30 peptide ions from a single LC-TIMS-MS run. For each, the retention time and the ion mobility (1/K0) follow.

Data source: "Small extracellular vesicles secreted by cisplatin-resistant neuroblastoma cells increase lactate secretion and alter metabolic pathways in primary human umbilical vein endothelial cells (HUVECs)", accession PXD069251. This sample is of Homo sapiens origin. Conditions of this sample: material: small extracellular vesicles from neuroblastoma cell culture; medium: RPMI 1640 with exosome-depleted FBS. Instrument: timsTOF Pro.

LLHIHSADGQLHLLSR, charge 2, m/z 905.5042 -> 1/K0 1.166, RT 25.5 min
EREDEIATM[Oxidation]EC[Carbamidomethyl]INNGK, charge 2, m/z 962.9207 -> 1/K0 1.088, RT 15.0 min
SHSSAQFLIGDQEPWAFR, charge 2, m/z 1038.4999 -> 1/K0 1.191, RT 40.7 min
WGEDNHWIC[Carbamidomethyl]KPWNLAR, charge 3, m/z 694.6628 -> 1/K0 0.920, RT 34.3 min
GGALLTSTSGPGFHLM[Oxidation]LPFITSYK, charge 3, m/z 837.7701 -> 1/K0 0.972, RT 52.5 min
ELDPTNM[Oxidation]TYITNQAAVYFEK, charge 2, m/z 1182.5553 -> 1/K0 1.259, RT 41.6 min
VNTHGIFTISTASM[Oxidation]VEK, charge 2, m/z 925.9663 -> 1/K0 1.146, RT 28.3 min
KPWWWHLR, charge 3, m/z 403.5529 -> 1/K0 0.723, RT 28.0 min
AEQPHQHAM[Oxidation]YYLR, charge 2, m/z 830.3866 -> 1/K0 1.069, RT 11.0 min
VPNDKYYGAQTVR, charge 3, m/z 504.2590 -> 1/K0 0.801, RT 13.6 min
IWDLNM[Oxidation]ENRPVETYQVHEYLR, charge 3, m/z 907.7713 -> 1/K0 1.104, RT 33.7 min
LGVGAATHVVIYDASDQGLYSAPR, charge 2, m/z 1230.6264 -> 1/K0 1.325, RT 36.4 min
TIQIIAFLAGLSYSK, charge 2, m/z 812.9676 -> 1/K0 1.123, RT 49.3 min
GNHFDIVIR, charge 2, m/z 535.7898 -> 1/K0 0.866, RT 23.7 min
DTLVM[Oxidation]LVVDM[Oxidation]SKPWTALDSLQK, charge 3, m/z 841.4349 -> 1/K0 0.946, RT 55.0 min
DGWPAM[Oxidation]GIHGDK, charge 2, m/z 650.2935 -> 1/K0 0.948, RT 17.2 min
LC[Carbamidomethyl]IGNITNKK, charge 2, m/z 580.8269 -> 1/K0 0.926, RT 17.1 min
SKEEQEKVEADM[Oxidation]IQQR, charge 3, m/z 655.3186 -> 1/K0 0.869, RT 10.4 min
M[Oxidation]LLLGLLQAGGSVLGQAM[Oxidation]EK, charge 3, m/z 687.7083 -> 1/K0 0.995, RT 54.3 min
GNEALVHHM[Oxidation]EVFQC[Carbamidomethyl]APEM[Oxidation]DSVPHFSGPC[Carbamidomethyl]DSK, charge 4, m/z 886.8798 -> 1/K0 1.031, RT 27.2 min
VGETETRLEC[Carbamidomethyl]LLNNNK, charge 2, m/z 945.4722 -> 1/K0 1.169, RT 29.4 min
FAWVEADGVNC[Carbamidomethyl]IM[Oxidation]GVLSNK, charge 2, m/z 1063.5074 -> 1/K0 1.194, RT 47.2 min
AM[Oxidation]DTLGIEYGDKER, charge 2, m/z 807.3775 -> 1/K0 1.101, RT 19.6 min
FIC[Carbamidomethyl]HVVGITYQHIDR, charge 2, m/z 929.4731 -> 1/K0 1.174, RT 26.0 min
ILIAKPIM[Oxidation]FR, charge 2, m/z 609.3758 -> 1/K0 0.967, RT 29.2 min
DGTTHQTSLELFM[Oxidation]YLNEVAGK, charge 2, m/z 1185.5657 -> 1/K0 1.258, RT 49.9 min
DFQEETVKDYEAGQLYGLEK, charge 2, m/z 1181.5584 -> 1/K0 1.262, RT 36.5 min
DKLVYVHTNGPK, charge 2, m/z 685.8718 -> 1/K0 1.005, RT 12.2 min
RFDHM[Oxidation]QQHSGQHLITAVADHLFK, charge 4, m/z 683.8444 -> 1/K0 0.947, RT 28.0 min
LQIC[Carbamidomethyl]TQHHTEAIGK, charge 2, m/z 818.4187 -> 1/K0 1.079, RT 12.7 min